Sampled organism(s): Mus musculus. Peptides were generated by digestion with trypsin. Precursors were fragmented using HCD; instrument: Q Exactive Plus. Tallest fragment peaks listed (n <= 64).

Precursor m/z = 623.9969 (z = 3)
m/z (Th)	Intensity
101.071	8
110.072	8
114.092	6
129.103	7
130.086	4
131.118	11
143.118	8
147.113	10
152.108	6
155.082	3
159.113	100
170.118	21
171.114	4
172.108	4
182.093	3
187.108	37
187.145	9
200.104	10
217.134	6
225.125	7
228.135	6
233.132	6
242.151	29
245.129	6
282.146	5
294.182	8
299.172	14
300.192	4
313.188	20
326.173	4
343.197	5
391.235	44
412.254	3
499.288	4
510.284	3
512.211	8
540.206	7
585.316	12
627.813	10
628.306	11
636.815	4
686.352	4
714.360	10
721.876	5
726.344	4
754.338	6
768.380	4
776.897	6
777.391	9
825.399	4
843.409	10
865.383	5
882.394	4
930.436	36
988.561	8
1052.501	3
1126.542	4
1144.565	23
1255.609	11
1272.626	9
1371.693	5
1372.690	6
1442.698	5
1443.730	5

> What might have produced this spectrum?
SVIQAVQK(+86.04)SEEGHPFK
Assignment confidence: 0.90
Close rivals: none in contention

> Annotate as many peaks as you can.
* 101.071 = immonium Q
* 110.072 = immonium H
* 129.103 = y_1-H2O
* 130.086 = y_1-NH3
* 143.118 = internal AV-CO
* 147.113 = y_1
* 159.113 = a_2
* 171.114 = internal AV
* 172.108 = internal QA-CO
* 187.108 = b_2
* 200.104 = internal QA
* 217.134 = internal PF-CO
* 228.135 = internal VQ
* 242.151 = internal IQ
* 245.129 = internal PF
* 294.182 = y_2
* 299.172 = internal QAV
* 300.192 = b_3
* 313.188 = internal IQA
* 343.197 = internal QK(+86.04)
* 391.235 = y_3
* 412.254 = internal VIQA
* 499.288 = b_5
* 510.284 = y_4-H2O
* 585.316 = y_5
* 627.813 = y_10-H2O(2+)
* 628.306 = y_10-NH3(2+)
* 636.815 = y_10(2+)
* 686.352 = y_11(2+)
* 714.360 = y_6
* 721.876 = y_12(2+)
* 776.897 = y_13-H2O(2+)
* 777.391 = y_13-NH3(2+)
* 825.399 = y_7-H2O
* 843.409 = y_7
* 930.436 = y_8
* 1144.565 = y_9
* 1255.609 = y_10-NH3
* 1272.626 = y_10
* 1371.693 = y_11
* 1372.690 = y_11+i

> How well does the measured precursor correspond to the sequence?
From the calculated m/z, 623.9950, an error of +3.0 ppm follows.

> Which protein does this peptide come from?
Reticulon-3 (Rtn3, Q9ES97), residues 830 to 845.

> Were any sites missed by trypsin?
Zero.

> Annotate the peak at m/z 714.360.
The signal at m/z 714.360 corresponds to y_6, namely the last 6 residues (EGHPFK), charge 1+.